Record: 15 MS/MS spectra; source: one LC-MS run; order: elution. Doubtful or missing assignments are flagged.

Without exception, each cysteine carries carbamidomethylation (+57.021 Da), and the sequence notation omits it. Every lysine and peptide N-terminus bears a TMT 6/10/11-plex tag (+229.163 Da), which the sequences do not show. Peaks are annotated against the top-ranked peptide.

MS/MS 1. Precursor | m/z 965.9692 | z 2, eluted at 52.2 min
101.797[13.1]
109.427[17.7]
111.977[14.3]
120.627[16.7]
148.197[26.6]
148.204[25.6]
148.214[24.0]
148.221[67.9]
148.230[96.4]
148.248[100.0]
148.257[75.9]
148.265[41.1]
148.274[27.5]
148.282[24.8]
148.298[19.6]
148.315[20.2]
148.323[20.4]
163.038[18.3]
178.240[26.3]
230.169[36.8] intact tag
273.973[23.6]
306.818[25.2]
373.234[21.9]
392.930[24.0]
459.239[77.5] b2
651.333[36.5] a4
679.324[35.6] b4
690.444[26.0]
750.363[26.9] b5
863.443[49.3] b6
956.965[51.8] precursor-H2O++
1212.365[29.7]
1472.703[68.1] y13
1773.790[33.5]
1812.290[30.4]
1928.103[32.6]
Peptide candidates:
- NN(deam)GYAISTPTSEQYR [0.65]
- another sequence or form [0.35]
Neutral mass: 1929.924 Da

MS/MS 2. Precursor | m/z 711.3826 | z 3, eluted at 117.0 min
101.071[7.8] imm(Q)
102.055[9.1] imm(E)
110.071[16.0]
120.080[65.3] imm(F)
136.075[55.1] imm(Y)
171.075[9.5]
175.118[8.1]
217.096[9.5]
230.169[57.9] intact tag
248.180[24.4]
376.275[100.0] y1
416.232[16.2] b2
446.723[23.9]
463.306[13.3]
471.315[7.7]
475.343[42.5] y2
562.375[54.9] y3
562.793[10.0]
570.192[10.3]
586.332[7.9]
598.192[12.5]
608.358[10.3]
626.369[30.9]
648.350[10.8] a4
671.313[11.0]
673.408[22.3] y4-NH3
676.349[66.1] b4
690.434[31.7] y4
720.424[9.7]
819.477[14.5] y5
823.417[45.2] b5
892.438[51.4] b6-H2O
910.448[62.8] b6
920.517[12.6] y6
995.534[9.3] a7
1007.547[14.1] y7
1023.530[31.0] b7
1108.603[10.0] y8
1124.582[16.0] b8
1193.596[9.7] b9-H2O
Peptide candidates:
- EGPYFSLTSTEQSVK at M+1 [0.99]
Formula: C90[13C]8H153N19[15N]2O31; Share of listed intensity explained: 79%; Backbone bonds with an ion: 12 of 14; Protein match: Nidogen 2 (NID2, A0ABI7WFQ2); Protein's organism: Felis catus; Neutral mass: 2131.126 Da (M+1 peak)

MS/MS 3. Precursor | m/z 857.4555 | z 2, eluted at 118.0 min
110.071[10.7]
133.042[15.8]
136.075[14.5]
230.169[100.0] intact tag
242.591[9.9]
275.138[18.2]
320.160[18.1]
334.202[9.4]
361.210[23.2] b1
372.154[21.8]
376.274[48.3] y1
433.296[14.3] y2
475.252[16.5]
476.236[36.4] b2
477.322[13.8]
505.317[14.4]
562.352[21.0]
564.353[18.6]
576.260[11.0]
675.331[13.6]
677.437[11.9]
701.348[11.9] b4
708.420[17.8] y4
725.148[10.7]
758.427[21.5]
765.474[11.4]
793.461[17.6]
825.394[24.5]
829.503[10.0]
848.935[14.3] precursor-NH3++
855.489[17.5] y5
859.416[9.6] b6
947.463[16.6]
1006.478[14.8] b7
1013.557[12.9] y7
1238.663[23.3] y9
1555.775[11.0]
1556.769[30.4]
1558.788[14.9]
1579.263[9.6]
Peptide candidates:
- MN(deam)PQSAFFQGK [0.99]
Formula: C72[13C]8H122N16[15N]2O21S; Share of listed intensity explained: 45%; Backbone bonds with an ion: 7 of 10; Protein match: Sterol carrier protein 2 (SCP2, A0ABI7ZBT2); Protein's organism: Felis catus; Neutral mass: 1712.896 Da

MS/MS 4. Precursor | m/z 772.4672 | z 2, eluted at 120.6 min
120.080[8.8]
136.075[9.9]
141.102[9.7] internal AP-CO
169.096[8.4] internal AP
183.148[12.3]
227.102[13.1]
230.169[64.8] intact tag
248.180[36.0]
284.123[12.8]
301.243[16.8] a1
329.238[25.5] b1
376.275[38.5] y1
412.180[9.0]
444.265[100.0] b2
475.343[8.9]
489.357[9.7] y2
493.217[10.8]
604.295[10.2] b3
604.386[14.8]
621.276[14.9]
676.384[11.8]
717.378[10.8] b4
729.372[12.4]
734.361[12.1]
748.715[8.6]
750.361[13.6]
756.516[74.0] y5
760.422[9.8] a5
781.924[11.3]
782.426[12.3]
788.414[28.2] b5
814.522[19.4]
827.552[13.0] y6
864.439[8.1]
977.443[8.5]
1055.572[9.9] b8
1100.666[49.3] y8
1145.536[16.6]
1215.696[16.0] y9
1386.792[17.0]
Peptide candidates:
- VN(deam)CLAPGLIK [0.99]
Formula: C64[13C]8H124N14[15N]2O18S; Share of listed intensity explained: 62%; Backbone bonds with an ion: 7 of 9; Protein match: Dehydrogenase/reductase SDR family member 4 (LOC101098145, A0ABI7ZW35); Protein's organism: Felis catus; Neutral mass: 1542.920 Da

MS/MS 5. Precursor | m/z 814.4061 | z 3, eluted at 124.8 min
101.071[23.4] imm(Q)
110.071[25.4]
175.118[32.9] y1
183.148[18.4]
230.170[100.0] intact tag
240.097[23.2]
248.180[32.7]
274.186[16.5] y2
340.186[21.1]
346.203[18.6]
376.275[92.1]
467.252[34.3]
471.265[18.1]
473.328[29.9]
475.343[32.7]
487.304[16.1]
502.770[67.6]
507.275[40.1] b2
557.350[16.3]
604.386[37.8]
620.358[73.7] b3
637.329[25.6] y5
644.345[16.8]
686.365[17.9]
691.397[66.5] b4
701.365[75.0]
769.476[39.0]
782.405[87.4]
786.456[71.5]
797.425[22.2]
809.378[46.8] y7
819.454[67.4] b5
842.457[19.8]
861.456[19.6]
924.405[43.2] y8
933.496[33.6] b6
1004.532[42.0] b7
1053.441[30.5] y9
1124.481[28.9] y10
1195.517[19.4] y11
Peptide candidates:
- NYIAQNAIEAAEN(deam)GDFSEVR [0.90]
Formula: C102[13C]4H162N27[15N]O38; Share of listed intensity explained: 45%; Backbone bonds with an ion: 14 of 19; Protein match: Selenoprotein O (SELENOO, A0ABI7ZX50); Protein's organism: Felis catus; Neutral mass: 2440.196 Da

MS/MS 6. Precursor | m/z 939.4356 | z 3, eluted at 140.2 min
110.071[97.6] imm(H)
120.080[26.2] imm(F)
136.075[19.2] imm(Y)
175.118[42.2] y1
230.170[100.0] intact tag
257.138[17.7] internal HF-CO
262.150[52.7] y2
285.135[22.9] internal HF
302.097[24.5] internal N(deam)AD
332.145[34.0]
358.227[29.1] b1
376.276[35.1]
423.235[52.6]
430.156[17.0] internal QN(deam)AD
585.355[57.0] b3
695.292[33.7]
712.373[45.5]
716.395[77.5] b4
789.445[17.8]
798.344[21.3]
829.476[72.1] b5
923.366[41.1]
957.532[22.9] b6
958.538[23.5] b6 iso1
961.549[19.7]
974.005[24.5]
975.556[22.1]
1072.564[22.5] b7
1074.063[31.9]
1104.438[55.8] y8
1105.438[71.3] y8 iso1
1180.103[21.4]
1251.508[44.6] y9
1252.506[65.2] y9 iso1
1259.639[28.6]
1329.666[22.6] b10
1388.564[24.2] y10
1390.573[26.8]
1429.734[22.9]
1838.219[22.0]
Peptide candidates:
- QLNMIQN(deam)ADAVHFFCNYEESR [0.95]
Formula: C119[13C]4H183N32[15N]O39S2; Share of listed intensity explained: 67%; Backbone bonds with an ion: 12 of 20; Protein match: 4-aminobutyrate aminotransferase, mitochondrial (ABAT, A0ABI7WPM3); Protein's organism: Felis catus; Neutral mass: 2815.285 Da

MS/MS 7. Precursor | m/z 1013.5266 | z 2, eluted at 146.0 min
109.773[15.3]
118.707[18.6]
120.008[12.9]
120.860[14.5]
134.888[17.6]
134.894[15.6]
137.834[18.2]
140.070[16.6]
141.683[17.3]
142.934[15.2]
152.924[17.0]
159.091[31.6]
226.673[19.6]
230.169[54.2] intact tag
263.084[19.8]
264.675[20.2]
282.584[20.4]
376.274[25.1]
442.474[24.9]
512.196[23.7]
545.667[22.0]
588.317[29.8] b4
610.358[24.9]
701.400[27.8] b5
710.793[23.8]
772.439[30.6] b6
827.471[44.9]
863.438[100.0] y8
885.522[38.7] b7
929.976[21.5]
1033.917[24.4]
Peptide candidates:
- SDGVLALYN(deam)GLSASLCR [0.75]
- another sequence or form [0.25]
Neutral mass: 2025.039 Da

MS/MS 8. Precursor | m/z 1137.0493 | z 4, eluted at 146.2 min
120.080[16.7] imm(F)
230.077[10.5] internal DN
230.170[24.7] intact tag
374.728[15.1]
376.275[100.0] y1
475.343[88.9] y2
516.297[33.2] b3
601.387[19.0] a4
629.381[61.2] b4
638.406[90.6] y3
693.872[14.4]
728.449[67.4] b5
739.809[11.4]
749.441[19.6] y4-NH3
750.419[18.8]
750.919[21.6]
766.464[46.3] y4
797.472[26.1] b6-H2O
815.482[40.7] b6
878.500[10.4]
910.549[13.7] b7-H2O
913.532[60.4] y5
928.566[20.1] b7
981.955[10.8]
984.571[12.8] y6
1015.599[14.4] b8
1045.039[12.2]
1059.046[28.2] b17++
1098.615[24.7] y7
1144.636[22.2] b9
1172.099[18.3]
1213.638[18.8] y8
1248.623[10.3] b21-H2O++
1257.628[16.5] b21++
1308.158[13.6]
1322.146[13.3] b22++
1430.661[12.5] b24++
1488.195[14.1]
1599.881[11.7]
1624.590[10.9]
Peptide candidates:
- TGQLVSLSEQNLVDCSRPQGN(deam)EGCNGGLMDNAFQYVK [0.65]
- TGQLVSLSEQNLVDCSRPQ(deam)GNEGCNGGLMDNAFQYVK [0.25]
The site of the modification is ambiguous.
Protein match: Cathepsin L1 (LOC101086605, A0ABI7WP54); Protein's organism: Felis catus; Neutral mass: 4544.168 Da

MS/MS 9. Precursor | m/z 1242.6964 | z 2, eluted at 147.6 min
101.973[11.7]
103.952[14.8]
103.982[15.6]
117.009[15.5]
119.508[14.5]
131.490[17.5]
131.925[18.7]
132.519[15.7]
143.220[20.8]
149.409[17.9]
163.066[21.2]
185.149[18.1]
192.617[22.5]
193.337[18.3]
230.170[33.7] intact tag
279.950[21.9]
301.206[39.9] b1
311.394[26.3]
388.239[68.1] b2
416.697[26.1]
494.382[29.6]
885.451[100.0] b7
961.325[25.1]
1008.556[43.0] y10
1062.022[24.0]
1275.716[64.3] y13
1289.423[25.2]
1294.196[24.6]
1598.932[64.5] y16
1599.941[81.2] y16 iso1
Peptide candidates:
- ASPSPTDPIIPAVPIGPPPAGFR at M+1 [0.60]
- another sequence or form [0.40]
Neutral mass: 2483.378 Da (M+1 peak)

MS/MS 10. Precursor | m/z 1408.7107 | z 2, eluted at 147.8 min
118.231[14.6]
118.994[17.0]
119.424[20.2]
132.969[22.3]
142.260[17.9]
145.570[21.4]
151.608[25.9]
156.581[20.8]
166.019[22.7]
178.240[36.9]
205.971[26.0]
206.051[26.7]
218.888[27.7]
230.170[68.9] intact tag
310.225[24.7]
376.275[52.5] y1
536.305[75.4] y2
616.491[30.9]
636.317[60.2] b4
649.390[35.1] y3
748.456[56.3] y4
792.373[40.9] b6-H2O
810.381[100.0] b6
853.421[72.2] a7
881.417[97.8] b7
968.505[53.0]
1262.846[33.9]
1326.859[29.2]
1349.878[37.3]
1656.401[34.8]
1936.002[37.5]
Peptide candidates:
- GYGESSAPPEIEEYSLEVLCK at M+1 [0.90]
Formula: C119[13C]8H197N25[15N]2O42S; Share of listed intensity explained: 53%; Backbone bonds with an ion: 7 of 20; Protein match: AB hydrolase-1 domain-containing protein (EPHX2, A0ABI7ZL20); Protein's organism: Felis catus; Neutral mass: 2815.407 Da (M+1 peak)

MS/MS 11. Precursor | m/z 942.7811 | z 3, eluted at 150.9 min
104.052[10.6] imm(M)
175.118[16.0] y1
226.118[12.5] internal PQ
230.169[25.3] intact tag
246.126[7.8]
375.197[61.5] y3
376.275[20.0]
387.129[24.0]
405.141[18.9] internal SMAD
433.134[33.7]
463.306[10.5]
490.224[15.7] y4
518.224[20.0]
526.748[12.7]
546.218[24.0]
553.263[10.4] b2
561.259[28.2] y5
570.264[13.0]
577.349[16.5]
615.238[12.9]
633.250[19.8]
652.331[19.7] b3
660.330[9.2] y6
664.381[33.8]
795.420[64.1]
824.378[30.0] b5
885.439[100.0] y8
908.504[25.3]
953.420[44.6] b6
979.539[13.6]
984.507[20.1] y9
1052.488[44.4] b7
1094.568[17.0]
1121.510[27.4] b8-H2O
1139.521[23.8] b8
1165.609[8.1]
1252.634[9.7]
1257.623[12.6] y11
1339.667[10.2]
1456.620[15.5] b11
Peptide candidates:
- YCVGDEVSMADLCLVPQVAN(deam)AER [0.99]
Formula: C116[13C]4H193N30[15N]O41S3; Share of listed intensity explained: 58%; Backbone bonds with an ion: 15 of 22; Protein match: maleylacetoacetate isomerase (GSTZ1, A0ABI7ZPM4); Protein's organism: Felis catus; Neutral mass: 2825.321 Da

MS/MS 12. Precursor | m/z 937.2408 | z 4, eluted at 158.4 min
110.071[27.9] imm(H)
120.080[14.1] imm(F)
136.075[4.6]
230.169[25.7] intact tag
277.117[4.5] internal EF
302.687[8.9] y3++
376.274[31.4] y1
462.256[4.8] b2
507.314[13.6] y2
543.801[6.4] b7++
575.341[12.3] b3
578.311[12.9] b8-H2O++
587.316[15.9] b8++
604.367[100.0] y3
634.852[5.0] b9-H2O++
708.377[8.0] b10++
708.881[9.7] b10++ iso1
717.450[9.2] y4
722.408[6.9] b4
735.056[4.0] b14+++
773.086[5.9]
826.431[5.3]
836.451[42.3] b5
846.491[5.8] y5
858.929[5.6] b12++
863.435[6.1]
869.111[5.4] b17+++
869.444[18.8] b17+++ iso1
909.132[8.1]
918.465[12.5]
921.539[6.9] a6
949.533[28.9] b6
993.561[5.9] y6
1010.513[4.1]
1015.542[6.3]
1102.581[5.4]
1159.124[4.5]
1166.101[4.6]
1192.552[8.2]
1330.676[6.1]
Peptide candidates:
- TMLFNIHSLEWDKELCEFFEIPMK at M+1 [0.99]
Formula: C165[13C]12H269N34[15N]3O45S3; Share of listed intensity explained: 84%; Backbone bonds with an ion: 17 of 23; Neutral mass: 3744.934 Da (M+1 peak)

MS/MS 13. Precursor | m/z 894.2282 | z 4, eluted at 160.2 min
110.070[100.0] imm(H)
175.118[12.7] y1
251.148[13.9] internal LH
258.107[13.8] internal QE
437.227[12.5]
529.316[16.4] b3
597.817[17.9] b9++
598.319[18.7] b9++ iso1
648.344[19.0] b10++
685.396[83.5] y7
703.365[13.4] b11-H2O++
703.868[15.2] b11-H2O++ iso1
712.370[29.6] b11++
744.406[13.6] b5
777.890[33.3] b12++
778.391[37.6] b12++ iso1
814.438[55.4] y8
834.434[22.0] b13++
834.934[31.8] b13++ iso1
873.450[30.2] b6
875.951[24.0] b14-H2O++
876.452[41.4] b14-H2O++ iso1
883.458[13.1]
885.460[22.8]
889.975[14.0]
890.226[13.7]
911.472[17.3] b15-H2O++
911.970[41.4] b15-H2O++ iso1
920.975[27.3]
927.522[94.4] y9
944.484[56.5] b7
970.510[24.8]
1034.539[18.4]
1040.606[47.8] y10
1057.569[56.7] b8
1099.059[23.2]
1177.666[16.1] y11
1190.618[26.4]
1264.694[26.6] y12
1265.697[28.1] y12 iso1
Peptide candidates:
- EGISQEALHTQMLTAVQEISHLIEPLASAAR at M+1 [0.70]
- EGISQEALHTQMLTAVQ(deam)EISHLIEPLASAAR [0.10]
- another sequence or form [0.20]
A deamidated peptide is hard to tell from a heavier isotope of the unmodified one.
Neutral mass: 3572.884 Da (M+1 peak)

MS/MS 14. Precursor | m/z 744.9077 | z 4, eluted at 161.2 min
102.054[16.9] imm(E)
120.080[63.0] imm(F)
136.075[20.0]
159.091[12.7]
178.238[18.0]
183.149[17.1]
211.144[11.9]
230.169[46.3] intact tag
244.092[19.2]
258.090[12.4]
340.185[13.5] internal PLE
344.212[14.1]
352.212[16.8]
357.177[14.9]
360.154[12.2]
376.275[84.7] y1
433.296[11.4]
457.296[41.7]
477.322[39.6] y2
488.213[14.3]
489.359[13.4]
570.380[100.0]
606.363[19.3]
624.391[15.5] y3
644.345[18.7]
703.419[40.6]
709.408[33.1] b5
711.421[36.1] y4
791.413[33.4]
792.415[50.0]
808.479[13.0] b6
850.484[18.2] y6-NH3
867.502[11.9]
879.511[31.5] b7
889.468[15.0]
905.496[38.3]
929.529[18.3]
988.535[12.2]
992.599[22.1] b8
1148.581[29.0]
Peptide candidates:
- DLPPGVALPLESNLAFMN(deam)GVSFTK [0.70]
- DLPPGVALPLESN(deam)LAFMNGVSFTK [0.20]
Protein match: CAF17 C-terminal domain-containing protein (IBA57, A0ABI7ZZ04); Protein's organism: Felis catus; Neutral mass: 2975.602 Da

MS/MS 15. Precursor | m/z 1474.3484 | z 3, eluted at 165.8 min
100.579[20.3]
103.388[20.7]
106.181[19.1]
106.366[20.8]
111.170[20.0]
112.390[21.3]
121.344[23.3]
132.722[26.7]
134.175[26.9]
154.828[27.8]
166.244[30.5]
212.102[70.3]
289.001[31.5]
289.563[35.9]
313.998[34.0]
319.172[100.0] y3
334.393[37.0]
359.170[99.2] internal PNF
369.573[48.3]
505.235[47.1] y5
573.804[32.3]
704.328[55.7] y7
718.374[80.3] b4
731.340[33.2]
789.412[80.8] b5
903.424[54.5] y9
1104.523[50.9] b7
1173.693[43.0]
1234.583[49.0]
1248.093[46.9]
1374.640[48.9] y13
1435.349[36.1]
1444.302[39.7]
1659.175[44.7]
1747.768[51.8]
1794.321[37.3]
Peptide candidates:
- SQCLAWEELEDQLPNFLEELPDCPCTLAQAQADSGR at M+1 [0.45]
- SQCLAWEELEDQLPN(deam)FLEELPDCPCTLAQAQADSGR [0.10]
- another sequence or form [0.45]
A deamidated peptide is hard to tell from a heavier isotope of the unmodified one.
Neutral mass: 4420.023 Da (M+1 peak)

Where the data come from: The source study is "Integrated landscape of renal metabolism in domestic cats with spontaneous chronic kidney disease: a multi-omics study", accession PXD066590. Sample source (organism): Felis catus. Experimental condition: material: kidney cortex. Digestion: trypsin. Instrument | Orbitrap Fusion Lumos.